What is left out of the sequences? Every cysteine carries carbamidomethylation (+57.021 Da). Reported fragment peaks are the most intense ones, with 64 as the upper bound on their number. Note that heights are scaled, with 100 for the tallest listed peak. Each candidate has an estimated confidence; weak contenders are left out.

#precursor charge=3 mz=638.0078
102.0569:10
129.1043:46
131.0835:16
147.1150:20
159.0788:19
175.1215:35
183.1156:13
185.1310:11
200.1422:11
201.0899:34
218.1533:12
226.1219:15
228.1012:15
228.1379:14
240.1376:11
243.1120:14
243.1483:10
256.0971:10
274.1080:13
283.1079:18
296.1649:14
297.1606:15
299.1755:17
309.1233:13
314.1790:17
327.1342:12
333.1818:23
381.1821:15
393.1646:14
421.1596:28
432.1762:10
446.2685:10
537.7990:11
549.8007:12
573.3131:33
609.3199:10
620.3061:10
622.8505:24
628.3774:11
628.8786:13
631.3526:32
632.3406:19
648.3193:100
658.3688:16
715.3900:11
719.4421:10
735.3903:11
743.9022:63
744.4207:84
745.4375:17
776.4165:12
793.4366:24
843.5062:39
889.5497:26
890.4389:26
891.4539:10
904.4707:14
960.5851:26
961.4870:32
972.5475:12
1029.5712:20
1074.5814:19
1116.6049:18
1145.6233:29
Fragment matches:
175.1215 → y1
648.3193 → y5
776.4165 → y6
1074.5814 → y9
537.7990 → y9++
1145.6233 → y10
573.3131 → y10++
622.8505 → y11++
658.3688 → y12++
715.3900 → y13++
743.9022 → y14++
793.4366 → y15++
327.1342 → b3
735.3903 → y14-NH3++
309.1233 → b3-H2O
240.1376 → int. T(-h2o)VG
243.1120 → int. GNA
299.1755 → int. LAN
102.0569 → imm E
Candidates, best first:
1) NET(-h2o)VGNAVALANKPNFDR - weak, 55%
2) NE(-h2o)TVGNAVALANKPNFDR - very weak, 30%
The fragments leave the site open.
Measured neutral mass: 1911.002 Da

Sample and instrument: Five meat-spoiling bacteria (Brochothrix thermosphacta and four lactic acid bacteria of the genera Carnobacterium and Leuconostoc) were grown in a meat simulation medium under constant aeration with air, 100% N2, 30% CO2/70% O2 or 30% CO2/70% N2. The study asks how oxygen and carbon dioxide reshape each species' proteome, using label-free quantitative proteomics of exponential-phase cells from triplicate cultures. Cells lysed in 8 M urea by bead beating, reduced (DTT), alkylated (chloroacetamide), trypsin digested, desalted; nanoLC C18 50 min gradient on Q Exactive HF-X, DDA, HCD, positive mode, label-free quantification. Experimental condition: material: bacterial cells; medium: meat simulation medium; time: exponential growth phase. Proteins were subjected to digestion with trypsin. How were the spectra acquired? On Q Exactive HF-X, using HCD.